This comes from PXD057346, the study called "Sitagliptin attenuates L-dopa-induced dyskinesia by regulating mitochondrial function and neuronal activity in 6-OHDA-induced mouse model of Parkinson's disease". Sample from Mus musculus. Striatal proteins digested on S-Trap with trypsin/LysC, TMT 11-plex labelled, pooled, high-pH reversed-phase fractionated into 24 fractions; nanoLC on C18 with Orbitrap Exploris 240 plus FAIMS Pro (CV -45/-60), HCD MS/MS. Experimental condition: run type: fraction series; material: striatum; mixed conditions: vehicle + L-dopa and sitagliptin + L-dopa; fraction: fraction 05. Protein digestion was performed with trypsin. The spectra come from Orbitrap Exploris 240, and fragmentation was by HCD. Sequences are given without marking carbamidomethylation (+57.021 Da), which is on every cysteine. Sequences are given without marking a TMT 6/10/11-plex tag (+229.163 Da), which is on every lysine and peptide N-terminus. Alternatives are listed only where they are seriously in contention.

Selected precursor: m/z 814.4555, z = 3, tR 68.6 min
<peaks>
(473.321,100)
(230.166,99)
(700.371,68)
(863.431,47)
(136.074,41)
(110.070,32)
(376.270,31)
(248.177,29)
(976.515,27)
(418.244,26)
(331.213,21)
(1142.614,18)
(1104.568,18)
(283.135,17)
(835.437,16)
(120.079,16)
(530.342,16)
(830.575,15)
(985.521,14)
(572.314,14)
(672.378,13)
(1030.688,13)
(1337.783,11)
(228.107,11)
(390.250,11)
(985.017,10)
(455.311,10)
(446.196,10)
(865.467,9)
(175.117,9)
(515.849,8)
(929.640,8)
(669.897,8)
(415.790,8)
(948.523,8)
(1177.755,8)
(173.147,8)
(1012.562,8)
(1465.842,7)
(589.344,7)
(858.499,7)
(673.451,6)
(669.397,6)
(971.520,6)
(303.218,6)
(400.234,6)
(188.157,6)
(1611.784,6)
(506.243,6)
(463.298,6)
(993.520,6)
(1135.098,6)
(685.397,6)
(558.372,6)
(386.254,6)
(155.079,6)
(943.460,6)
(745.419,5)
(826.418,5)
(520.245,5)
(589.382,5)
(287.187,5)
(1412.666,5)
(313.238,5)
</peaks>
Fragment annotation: 120.079 imm F, 136.074 imm Y, 155.079 PG internal, 230.166 cleaved tag, 283.135 PGQ internal, 303.218 a1, 331.213 b1, 376.270 y1, 390.250 a2, 400.234 b2-H2O, 415.790 y3²⁺, 418.244 b2, 446.196 PGQY internal, 455.311 y2-H2O, 473.321 y2, 515.849 y5²⁺, 558.372 TVK internal, 572.314 b4, 589.382 y6²⁺, 669.397 y7²⁺, 669.897 y7²⁺ 13C, 672.378 a5, 700.371 b5, 830.575 y3, 835.437 a6, 863.431 b6, 929.640 y4, 948.523 a7, 976.515 b7, 985.017 b13²⁺, 985.521 b13²⁺ 13C, 1012.562 y13²⁺, 1030.688 y5, 1104.568 b8, 1177.755 y6, 1337.783 y7, 1465.842 y8, 1611.784 b12
Suggested sequence: TSPGQYIQCFTVKPK (99%)
Modified residues: only the fixed ones
Calculated mass: 2440.3757 Da
Error: -12.7 ppm
Share of listed intensity explained: 76%
Backbone bonds with an ion: 13 of 14
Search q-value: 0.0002
Protein match: Dedicator of cytokinesis protein 1 (Dock1, Q8BUR4)
Taxon: Mus musculus
Residues the ladder does not order: P3-G4